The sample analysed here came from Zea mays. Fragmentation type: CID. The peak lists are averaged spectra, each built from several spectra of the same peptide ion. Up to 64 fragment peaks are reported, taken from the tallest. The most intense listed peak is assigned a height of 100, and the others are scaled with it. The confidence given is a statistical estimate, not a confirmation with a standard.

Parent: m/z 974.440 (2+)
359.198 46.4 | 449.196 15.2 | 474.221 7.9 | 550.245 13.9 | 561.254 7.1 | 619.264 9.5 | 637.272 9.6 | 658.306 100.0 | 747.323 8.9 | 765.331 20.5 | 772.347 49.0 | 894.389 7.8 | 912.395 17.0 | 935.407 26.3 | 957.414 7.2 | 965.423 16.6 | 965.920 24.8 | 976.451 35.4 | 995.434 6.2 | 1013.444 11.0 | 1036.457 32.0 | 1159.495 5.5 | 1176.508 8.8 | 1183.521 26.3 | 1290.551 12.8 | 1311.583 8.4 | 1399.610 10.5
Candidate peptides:
1. YGLDTSQFTYNPSDPSR (firm)
Modifications: none | Molecular formula: C85H122N22O31 | Calculated mass: 1946.8646 Da | Explained intensity: 89% | Bond coverage: 11 of 16 | Residues the ladder does not order: Y1-D4, P15-R17
Marked peaks: 359.20 y3, 449.20 b4, 474.22 y4, 550.25 b5, 561.25 y5, 619.26 b6-H2O, 637.27 b6, 658.31 y6, 747.32 b7-H2O, 765.33 b7, 772.35 y7, 894.39 b8-H2O, 912.40 b8, 935.41 y8, 965.42 precursor-H2O^2+, 965.92 precursor-NH3^2+, 995.43 b9-H2O, 1013.44 b9, 1036.46 y9, 1176.51 b10, 1183.52 y10, 1290.55 b11, 1311.58 y11